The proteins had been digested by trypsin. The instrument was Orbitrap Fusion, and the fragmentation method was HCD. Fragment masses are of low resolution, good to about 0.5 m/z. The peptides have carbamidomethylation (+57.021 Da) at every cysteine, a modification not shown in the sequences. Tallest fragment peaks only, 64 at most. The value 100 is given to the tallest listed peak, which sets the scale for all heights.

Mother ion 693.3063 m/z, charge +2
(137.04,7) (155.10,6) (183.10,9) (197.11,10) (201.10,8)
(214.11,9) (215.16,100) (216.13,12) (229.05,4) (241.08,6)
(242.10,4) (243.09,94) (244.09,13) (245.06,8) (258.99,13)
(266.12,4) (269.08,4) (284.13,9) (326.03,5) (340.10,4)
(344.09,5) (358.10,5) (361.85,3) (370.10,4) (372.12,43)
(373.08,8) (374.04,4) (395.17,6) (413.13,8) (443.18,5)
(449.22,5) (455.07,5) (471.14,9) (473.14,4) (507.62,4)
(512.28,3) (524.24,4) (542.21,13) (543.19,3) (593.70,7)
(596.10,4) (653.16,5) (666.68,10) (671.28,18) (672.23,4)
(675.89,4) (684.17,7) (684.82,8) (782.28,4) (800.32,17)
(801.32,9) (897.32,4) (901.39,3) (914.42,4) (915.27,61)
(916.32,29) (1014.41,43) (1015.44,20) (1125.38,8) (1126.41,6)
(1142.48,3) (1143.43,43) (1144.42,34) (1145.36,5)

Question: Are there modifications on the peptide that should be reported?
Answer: Yes, it has a heavy SILAC label on K11.

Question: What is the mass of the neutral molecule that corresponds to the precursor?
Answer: The calculation (m/z − 1.00728) × 2 returns 1384.598 Da.

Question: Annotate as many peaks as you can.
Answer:
mz,ion
155.10,y1 +K(+8)
284.13,y2 +E
413.13,y3 +E
542.21,y4 +E
671.28,y5 +E
800.32,y6 +E
915.27,y7 +D
1014.41,y8 +V
1143.43,y9 +E
243.09,b2 +LE
372.12,b3 +E
471.14,b4 +V
137.04,y1-H2O
266.12,y2-H2O
395.17,y3-H2O
524.24,y4-H2O
653.16,y5-H2O
782.28,y6-H2O
897.32,y7-H2O
1125.38,y9-H2O
215.16,a2
344.09,a3
443.18,a4
373.08,b3 M+1
543.19,y4 M+1
672.23,y5 M+1
801.32,y6 M+1
916.32,y7 M+1
1015.44,y8 M+1
1144.42,y9 M+1

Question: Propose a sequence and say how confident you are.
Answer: LEEVDEEEEEK(+8)
Confidence in the match: high, 99%
Other possibilities: none